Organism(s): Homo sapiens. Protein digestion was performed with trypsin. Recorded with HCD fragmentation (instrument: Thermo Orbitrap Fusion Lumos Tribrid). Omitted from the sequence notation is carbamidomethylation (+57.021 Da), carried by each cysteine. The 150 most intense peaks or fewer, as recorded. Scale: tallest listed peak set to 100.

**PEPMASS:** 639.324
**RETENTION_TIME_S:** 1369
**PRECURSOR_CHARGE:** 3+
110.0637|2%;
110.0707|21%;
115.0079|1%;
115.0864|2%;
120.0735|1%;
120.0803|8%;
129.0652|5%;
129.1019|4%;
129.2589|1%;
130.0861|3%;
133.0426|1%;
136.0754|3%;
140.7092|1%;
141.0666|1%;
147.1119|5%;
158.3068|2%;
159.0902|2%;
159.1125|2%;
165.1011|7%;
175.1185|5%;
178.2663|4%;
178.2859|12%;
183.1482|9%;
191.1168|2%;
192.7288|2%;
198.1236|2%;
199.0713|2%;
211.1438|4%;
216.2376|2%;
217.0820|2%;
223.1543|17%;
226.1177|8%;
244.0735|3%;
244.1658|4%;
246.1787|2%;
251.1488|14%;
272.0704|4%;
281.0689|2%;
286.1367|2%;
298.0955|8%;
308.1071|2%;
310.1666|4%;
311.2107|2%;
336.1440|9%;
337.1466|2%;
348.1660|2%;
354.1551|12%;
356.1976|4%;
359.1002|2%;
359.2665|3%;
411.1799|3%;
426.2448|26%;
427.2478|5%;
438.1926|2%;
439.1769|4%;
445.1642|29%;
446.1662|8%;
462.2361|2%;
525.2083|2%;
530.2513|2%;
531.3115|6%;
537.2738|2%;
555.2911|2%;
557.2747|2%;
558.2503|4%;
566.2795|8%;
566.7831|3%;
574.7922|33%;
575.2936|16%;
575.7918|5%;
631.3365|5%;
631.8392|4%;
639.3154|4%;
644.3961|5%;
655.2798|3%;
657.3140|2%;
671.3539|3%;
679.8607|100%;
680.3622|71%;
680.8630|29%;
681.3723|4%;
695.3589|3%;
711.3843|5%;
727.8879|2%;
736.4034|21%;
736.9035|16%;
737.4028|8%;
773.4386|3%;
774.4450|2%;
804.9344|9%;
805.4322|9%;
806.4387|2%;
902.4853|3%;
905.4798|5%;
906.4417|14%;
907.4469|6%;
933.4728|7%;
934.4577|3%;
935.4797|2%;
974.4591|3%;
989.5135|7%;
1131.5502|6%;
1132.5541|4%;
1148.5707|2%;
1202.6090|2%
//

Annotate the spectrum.
110.07,immonium H
120.08,immonium F
133.04,immonium C(cam)
165.10,y3^2+
175.12,y1
183.15,LP-CO internal
198.12,PQ-CO internal
211.14,LP internal
223.15,HL-CO internal
226.12,PQ internal
251.15,HL internal
298.10,CH internal
308.11,b2
356.20,y6^2+
411.18,CHL internal
426.24,y4
427.25,y4 M+1
445.16,b3
446.17,b3 M+1
462.24,y8^2+
530.25,a4
537.27,y5-H2O
555.29,y5
558.25,b4
566.28,y10-NH3^2+
566.78,y10-NH3^2+ M+1
574.79,y10^2+
575.29,y10^2+ M+1
575.79,y10^2+ M+2
631.34,y11^2+
631.84,y11^2+ M+1
671.35,y12-NH3^2+
679.86,y12^2+
680.36,y12^2+ M+1
680.86,y12^2+ M+2
711.38,y6
727.89,y13-NH3^2+
736.40,y13^2+
736.90,y13^2+ M+1
737.40,y13^2+ M+2
804.93,y14^2+
805.43,y14^2+ M+1
906.44,y8-NH3
907.45,y8-NH3 M+1
1131.55,y10-NH3
1132.55,y10-NH3 M+1
1148.57,y10

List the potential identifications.
  FCHLPIPQPDREPPGR 0.99